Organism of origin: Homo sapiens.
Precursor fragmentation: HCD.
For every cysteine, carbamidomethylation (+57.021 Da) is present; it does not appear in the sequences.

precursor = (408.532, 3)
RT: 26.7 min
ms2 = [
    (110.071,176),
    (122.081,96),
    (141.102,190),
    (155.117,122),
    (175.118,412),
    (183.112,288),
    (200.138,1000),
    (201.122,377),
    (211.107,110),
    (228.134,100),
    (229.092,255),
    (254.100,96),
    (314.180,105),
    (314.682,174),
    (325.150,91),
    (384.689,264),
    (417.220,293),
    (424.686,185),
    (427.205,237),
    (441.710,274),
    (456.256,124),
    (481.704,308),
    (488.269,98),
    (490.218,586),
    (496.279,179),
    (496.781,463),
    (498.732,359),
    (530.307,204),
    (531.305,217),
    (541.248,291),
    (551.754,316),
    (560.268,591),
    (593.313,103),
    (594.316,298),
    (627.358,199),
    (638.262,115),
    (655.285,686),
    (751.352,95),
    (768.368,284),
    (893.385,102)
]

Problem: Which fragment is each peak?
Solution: immonium H 110.071, y1 175.118, a2 200.138, b2-17 211.107, b2 228.134, internal-NN 229.092, a3 314.180, b3-17 325.150, y6^2 384.689, y3 427.205, y7^2 441.710, y8-17^2 490.218, y8^2 498.732, y4 541.248, y5-17 638.262, y5 655.285, y6-17 751.352, y6 768.368

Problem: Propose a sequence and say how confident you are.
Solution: NLNNLNNHDR - 99%

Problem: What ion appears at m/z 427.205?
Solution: Ion y3 is the peak at m/z 427.205: the last 3 residues (HDR), charge 1+.

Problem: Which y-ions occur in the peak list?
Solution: y1, y3, y4, y5, y6, y7 and y8.